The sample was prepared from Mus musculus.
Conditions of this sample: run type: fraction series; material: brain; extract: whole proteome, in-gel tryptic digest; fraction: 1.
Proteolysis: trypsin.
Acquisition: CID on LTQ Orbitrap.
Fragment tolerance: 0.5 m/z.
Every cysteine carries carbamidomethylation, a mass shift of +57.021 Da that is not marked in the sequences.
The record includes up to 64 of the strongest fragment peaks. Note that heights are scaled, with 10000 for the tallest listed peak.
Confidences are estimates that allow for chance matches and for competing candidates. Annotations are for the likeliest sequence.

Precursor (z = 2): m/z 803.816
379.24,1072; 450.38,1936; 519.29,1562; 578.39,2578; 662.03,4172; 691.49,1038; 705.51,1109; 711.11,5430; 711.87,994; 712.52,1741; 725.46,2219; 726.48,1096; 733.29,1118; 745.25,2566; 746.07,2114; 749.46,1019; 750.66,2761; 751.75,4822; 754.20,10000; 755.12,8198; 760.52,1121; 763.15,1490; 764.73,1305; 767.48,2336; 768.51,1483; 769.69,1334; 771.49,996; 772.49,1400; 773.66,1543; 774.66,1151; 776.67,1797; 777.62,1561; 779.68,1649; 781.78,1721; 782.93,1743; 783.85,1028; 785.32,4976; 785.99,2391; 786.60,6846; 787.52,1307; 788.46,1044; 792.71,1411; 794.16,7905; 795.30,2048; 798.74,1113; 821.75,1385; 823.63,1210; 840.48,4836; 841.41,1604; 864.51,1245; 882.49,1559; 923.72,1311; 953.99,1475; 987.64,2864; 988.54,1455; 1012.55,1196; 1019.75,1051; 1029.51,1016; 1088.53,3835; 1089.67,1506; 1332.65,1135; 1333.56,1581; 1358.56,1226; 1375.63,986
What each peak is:
379.24 y3+
450.38 y4+
519.29 b4+
578.39 y5+
725.46 y6+
726.48 y6+ M+1
749.46 b6-H2O+
767.48 b6+
768.51 b6+ M+1
840.48 y7+
841.41 y7+ M+1
864.51 b7-H2O+
882.49 b7+
987.64 y8+
988.54 y8+ M+1
1029.51 b8+
1088.53 y9+
1089.67 y9+ M+1
1332.65 y11+
1358.56 b11-NH3+
1375.63 b11+
ID: NCDETFDFQAM(+15.99)GR
Match probability: 99%
Other contenders: n/a
Mods: oxidation on M11; Chemical formula: C65H95N19O25S2; Explained intensity: 27%; From protein: Cytoplasmic dynein 1 heavy chain 1 (Dync1h1, Q9JHU4); Residues: 1929-1941; Precursor neutral mass: 1605.617 Da; Order not fixed by the main ion series: N1-C2, D3-E4, G12-R13